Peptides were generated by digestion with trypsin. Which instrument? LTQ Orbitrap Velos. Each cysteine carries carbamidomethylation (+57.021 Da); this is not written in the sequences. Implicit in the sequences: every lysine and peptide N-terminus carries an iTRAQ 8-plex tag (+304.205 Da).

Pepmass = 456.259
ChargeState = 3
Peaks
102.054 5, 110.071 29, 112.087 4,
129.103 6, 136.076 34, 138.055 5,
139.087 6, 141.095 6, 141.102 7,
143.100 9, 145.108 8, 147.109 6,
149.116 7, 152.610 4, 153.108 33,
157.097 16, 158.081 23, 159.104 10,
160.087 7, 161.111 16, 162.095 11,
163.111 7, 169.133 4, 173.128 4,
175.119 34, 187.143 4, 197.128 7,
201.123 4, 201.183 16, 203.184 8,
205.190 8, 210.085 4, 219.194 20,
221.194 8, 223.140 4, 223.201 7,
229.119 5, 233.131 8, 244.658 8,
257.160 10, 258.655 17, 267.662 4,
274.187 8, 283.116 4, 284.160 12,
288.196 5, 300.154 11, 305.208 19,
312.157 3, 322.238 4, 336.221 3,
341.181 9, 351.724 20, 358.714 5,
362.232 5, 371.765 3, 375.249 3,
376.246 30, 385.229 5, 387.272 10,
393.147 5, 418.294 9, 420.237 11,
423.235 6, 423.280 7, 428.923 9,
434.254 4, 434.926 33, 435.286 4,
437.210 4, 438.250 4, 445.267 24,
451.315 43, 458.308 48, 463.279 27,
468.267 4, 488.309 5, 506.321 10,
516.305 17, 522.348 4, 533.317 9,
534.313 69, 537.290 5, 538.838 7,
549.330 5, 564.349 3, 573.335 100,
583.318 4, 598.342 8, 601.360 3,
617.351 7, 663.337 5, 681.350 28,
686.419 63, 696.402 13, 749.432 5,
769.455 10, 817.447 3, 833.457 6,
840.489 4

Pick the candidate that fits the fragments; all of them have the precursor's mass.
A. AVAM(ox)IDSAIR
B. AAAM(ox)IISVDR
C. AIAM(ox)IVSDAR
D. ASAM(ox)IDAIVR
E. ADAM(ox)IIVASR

Result: D, ASAM(ox)IDAIVR. Matched ions (b and y): 2 for A, 2 for B, 2 for C, 11 for D and 2 for E.

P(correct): 99%
What each peak is: 112.087 immonium R-NH3; 175.119 y(1); 257.160 y(2)-NH3; 274.187 y(2); 300.154 internal-IDA; 376.246 b(1); 387.272 y(3); 434.926 precursor-CH4SO 3+; 435.286 a(2); 445.267 b(2)-H2O; 458.308 y(4); 463.279 b(2); 506.321 a(3); 516.305 b(3)-H2O; 534.313 b(3); 573.335 y(5); 617.351 b(4)-CH4SO; 663.337 b(4)-H2O; 681.350 b(4); 686.419 y(6); 769.455 y(7)-CH4SO; 833.457 y(7); 840.489 y(8)-CH4SO